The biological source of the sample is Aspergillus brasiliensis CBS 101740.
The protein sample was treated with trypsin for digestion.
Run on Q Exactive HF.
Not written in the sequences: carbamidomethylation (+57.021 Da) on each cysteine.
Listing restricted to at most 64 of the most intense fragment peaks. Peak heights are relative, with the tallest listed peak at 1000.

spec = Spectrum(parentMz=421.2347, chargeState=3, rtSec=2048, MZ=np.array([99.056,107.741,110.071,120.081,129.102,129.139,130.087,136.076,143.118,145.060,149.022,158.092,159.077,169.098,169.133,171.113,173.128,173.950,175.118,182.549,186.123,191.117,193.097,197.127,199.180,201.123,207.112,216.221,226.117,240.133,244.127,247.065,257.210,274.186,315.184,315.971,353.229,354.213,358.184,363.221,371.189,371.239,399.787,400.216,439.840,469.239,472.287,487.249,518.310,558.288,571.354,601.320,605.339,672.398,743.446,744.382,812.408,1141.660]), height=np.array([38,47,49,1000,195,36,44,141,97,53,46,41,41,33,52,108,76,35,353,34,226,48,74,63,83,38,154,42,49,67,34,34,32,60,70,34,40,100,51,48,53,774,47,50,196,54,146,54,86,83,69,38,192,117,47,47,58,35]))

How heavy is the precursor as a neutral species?
1260.682 Da, where the mass equals 3 times (m/z − 1.00728).

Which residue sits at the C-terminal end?
R (arginine).

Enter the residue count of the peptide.
A total of 12 residues.

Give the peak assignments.
175.12 is y1 | 274.19 is y2 | 371.24 is y3 | 186.12 is y3^2 | 518.31 is y4 | 605.34 is y5 | 145.06 is b2 | 558.29 is b6 | 744.38 is b8 | 158.09 is y1-17 | 353.23 is y3-18 | 354.21 is y3-17 | 240.13 is b3-18 | 169.13 is int. PV-28 | 173.13 is int. SI-28 | 197.13 is int. PV | 201.12 is int. SI | 244.13 is int. KD | 400.22 is int. KDGV | 120.08 is imm F

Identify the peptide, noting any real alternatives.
{"GSIKDGVSFPVR": "99%"}

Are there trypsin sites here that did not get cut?
1 skipped, after K4.

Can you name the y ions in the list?
y1, y2, y3, y4 and y5.